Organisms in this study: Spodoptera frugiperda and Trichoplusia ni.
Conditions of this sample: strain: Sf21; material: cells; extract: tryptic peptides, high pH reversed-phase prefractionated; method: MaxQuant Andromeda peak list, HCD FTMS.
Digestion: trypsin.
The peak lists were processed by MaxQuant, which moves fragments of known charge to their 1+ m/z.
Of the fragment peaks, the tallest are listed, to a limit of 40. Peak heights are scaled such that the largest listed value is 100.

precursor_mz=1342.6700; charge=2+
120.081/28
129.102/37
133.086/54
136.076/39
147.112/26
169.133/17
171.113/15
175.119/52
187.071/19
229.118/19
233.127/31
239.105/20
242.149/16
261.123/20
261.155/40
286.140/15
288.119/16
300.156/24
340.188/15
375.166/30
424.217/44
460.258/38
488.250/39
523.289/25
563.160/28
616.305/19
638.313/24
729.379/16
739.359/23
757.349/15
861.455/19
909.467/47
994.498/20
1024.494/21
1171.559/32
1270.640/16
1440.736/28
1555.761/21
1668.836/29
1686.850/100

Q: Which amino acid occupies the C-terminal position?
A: K (lysine).

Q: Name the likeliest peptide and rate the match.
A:
* GETPYGGIQLIDGIVFDGLTDVYNK, probability 0.99

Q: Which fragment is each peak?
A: y8 (909.467); y3 (424.217); y2 (261.155); Imm-Y (136.076); int PYGGI (488.250); y1-H2O (129.102); y10 (1171.559); int PY-CO (233.127); int PYGG (375.166); y15 (1668.836); Imm-F (120.081); y13 (1440.736); y1 (147.112); y4 (523.289); y5 (638.313); y6 (739.359); y14 (1555.761); y9 (1024.494); int PY (261.123); int PYGGIQ (616.305); b2 (187.071); int ID (229.118); int IQ (242.149); y11 (1270.640); b3 (288.119); int GI (171.113); b8-H2O (757.349); int IDG (286.140)

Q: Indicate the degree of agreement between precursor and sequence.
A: We calculate m/z 1342.6763, so the error is -4.7 ppm.